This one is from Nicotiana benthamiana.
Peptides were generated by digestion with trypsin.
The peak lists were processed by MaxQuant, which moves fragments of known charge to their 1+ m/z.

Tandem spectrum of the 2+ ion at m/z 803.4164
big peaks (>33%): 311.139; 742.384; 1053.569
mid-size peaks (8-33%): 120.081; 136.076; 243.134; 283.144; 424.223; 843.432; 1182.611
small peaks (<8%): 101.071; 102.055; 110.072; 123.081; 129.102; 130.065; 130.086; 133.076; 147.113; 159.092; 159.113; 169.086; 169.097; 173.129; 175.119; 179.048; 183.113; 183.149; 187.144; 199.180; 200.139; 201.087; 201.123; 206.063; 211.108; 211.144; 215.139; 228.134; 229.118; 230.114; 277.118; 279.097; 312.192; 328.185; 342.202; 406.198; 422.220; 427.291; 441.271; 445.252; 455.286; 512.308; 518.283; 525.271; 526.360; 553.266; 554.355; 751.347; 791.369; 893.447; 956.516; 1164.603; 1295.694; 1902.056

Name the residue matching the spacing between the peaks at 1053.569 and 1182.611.
The gap comes to 129.042. The residue that fits is glutamine (Q) with deamidation, residue mass 129.043.

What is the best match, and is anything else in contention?
FYLQ(deam)PLTPAEAAQR [confident]

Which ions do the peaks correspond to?
imm. Q = 101.071; imm. E = 102.055; imm. F = 120.081; imm. Y = 136.076; internal PA = 169.097; y1 = 175.119; internal PL-CO = 183.149; internal LT-CO = 187.144; internal AE = 201.087; internal PL = 211.144; internal LT = 215.139; internal LQ(deam) = 243.134; a2 = 283.144; b2 = 311.139; internal PLT = 312.192; internal YLQ(deam) = 406.198; y8++ = 422.220; b3 = 424.223; y4 = 445.252; y10-H2O++ = 518.283; a4 = 525.271; b4 = 553.266; y7 = 742.384; y8 = 843.432; y9 = 956.516; y10 = 1053.569; y11-H2O = 1164.603; y11 = 1182.611; y12 = 1295.694

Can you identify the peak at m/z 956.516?
The peak at m/z 956.516 is assigned to y9, which represents the last 9 residues (LTPAEAAQR), charge 1+.

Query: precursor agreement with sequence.
The deviation from the calculated m/z of 803.4172 is -1.0 ppm.